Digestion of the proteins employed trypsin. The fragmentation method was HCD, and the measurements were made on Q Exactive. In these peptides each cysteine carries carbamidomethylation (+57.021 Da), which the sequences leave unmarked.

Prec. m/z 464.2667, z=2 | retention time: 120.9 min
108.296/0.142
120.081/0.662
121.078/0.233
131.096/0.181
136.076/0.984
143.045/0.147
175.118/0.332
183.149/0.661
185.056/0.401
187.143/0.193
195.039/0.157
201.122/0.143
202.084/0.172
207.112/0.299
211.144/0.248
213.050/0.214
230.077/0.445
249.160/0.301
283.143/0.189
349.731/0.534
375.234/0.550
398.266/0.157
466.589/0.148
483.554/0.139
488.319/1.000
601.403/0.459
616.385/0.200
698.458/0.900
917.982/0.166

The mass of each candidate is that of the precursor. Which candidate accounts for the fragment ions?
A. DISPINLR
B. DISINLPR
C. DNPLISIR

Choice C, DNPLISIR.

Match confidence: 0.99
Annotated peaks: 488.319 [y4], 698.458 [y6], 183.149 [int(PL-CO)], 375.234 [y3], 349.731 [y6^2], 601.403 [y5], 230.077 [b2], 175.118 [y1], 211.144 [int(PL)], 213.050 [b2-NH3], 202.084 [a2], 201.122 [int(IS)]